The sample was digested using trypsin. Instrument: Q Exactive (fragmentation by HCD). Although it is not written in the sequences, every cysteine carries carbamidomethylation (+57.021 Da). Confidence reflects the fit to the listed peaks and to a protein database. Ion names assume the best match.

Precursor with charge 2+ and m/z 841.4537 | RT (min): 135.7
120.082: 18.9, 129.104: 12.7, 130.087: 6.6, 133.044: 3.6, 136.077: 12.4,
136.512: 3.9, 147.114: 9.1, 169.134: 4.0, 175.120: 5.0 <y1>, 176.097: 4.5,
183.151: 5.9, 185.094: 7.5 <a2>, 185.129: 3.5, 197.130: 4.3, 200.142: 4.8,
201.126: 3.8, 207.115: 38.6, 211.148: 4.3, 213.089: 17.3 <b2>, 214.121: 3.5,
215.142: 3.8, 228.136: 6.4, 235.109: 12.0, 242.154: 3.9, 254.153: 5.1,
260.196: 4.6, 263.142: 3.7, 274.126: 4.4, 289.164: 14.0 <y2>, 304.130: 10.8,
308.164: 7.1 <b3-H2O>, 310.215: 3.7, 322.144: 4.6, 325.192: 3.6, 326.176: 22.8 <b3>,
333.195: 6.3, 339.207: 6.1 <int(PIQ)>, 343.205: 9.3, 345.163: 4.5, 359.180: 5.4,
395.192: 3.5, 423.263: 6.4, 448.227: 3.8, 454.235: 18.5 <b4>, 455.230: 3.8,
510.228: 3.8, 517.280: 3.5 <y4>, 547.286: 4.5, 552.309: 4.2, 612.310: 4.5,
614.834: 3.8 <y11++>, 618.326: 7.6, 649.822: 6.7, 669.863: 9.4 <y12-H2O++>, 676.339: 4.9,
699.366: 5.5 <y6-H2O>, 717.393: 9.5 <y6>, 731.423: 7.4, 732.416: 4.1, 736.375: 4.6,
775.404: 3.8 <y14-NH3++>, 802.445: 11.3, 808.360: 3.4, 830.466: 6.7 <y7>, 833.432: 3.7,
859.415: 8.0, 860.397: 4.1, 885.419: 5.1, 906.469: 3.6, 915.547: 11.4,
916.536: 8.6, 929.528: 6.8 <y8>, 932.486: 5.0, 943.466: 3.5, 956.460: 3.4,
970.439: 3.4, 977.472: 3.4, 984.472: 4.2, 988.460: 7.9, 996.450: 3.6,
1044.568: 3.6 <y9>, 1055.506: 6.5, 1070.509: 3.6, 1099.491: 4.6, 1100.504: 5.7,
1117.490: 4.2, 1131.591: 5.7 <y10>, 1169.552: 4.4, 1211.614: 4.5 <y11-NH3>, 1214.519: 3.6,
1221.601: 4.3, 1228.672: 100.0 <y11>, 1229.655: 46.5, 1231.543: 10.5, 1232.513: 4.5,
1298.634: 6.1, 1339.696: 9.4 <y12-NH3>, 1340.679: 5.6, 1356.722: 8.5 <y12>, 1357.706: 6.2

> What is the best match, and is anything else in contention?
DPIQPSDVLSLLDNR
Chance of being right: 0.99
Next best: n/a

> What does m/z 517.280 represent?
That peak, m/z 517.280, is y4: the last 4 residues (LDNR), charge 1+.

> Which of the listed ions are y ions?
y1, y2, y4, y6, y7, y8, y9, y10, y11 and y12.

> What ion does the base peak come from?
The peak at m/z 1228.672 is assigned to y11, which represents the last 11 residues (PSDVLSLLDNR), charge 1+.